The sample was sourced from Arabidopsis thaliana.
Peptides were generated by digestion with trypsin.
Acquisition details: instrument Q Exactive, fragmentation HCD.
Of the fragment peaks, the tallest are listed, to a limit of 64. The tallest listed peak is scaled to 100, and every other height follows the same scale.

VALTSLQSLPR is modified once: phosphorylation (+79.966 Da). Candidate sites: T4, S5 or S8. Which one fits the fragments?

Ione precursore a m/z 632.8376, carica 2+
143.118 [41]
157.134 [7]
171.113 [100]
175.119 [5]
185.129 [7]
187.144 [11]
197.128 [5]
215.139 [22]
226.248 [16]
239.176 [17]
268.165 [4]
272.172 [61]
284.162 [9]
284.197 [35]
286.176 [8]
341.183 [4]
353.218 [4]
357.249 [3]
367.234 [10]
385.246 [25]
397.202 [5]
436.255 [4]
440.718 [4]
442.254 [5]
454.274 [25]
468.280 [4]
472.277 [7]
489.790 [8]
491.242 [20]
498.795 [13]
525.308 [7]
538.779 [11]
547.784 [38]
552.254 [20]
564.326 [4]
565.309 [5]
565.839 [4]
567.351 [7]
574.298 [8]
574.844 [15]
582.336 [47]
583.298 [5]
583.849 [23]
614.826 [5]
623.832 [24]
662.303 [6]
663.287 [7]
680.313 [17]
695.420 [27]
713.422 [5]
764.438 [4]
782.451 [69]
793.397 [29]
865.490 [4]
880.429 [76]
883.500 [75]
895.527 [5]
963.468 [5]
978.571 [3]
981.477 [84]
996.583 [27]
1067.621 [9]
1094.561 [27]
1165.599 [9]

Site = S8; peptide = VALTSLQS(ph)LPR. ion(s): b5 at 472.277, y4 at 552.254 and y5 at 680.313 | fits: S8 | does not fit: S5. S8 accounts for b4 at 385.246, y4 at 552.254 and y5 at 680.313, which T4 cannot do.

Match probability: 0.99
Interpreted peaks: 143.118 [a2] | 157.134 [int. AL-CO] | 171.113 [b2] | 175.119 [y1] | 185.129 [int. AL] | 187.144 [int. LT-CO] | 197.128 [int. LT-H2O] | 215.139 [int. LT] | 268.165 [int. ALT-H2O] | 272.172 [y2] | 284.197 [b3] | 286.176 [int. ALT] | 357.249 [a4] | 367.234 [b4-H2O] | 385.246 [b4] | 397.202 [y6²⁺] | 440.718 [y7²⁺] | 442.254 [y8-H3PO4²⁺] | 472.277 [b5] | 491.242 [y8²⁺] | 498.795 [y9-H3PO4²⁺] | 538.779 [y9-H2O²⁺] | 547.784 [y9²⁺] | 552.254 [y4] | 567.351 [b6-H2O] | 574.298 [y10-H2O²⁺] | 582.336 [y5-H3PO4] | 583.298 [y10²⁺] | 583.849 [precursor-H3PO4²⁺] | 623.832 [precursor-H2O²⁺] | 662.303 [y5-H2O] | 663.287 [y5-NH3] | 680.313 [y5] | 713.422 [b7] | 793.397 [y6] | 883.500 [y8-H3PO4] | 895.527 [b9-H3PO4] | 963.468 [y8-H2O] | 981.477 [y8] | 996.583 [y9-H3PO4] | 1067.621 [y10-H3PO4] | 1094.561 [y9] | 1165.599 [y10]